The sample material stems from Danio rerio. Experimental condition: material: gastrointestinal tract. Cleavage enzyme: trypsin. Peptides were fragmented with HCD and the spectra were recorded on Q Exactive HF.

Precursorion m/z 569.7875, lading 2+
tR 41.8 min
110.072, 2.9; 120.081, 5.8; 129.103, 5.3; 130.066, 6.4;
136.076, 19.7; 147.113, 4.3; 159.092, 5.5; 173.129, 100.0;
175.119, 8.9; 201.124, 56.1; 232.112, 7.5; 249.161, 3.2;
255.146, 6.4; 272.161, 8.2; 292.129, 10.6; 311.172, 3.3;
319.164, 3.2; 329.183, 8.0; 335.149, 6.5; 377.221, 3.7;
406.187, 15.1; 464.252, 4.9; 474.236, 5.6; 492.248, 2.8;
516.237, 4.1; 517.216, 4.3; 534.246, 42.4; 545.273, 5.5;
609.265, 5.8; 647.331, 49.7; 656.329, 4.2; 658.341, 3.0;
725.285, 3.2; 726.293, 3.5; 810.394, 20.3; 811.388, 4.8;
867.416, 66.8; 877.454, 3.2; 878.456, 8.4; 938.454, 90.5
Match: SLAGYIQAC(+57.02)R
Certainty: near certain
Other candidates: none close
Calculated monoisotopic mass: 1137.5601 Da; Precursor error: +0.3 ppm; Matched intensity: 85%; Protein match: Claudin 15-like b isoform X2 (cldn15lb, A0ACD6B7Y4); Protein positions: 70-79; Order taken from the database: S1-L2
Labelled peaks:
- immonium Y, 136.08
- a2, 173.13
- y1, 175.12
- b2, 201.12
- b3, 272.16
- int(AGY), 292.13
- b4-H2O, 311.17
- b4, 329.18
- y2, 335.15
- y3, 406.19
- a5, 464.25
- b5-H2O, 474.24
- b5, 492.25
- y4-H2O, 516.24
- y4-NH3, 517.22
- y4, 534.25
- y5, 647.33
- y6, 810.39
- y7, 867.42
- y8, 938.45